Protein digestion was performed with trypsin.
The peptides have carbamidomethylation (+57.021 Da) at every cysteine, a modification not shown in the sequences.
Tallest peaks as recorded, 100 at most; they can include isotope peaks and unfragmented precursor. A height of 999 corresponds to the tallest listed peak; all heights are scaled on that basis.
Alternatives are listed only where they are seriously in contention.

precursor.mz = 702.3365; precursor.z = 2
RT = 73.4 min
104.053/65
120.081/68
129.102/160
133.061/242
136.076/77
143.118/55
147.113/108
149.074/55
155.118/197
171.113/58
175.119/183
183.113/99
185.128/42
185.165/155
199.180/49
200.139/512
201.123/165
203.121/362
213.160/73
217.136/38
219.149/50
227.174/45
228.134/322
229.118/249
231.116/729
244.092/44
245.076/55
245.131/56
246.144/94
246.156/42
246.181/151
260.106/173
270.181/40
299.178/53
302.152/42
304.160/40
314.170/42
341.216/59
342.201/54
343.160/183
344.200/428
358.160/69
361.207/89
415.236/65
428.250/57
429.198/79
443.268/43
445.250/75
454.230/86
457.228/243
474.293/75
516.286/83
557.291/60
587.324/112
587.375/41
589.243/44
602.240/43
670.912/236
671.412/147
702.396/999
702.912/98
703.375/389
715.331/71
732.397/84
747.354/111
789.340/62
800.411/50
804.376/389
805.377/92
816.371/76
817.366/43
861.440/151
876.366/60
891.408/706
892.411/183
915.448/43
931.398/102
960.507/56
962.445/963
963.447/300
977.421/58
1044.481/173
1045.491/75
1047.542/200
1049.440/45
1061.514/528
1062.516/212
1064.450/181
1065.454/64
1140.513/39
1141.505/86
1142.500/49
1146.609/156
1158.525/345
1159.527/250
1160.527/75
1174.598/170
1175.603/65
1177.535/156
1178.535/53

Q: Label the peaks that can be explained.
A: y1 = 133.061 | a3 = 200.139 | b3 = 228.134 | y2-NH3 = 229.118 | y2 = 246.144 | internal LDL = 342.201 | b4 = 343.160 | b6 = 557.291 | b8 = 800.411 | b9 = 915.448 | y8-NH3 = 931.398 | b10 = 1044.481 | b10 iso1 = 1045.491 | y9 = 1061.514 | y9 iso1 = 1062.516 | b11-H2O = 1140.513 | b11-NH3 = 1141.505 | b11-NH3 iso1 = 1142.500 | b11 = 1158.525 | b11 iso1 = 1159.527 | b11 iso2 = 1160.527

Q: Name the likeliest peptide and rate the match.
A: GGLDLTKDDENIN
Confidence: firm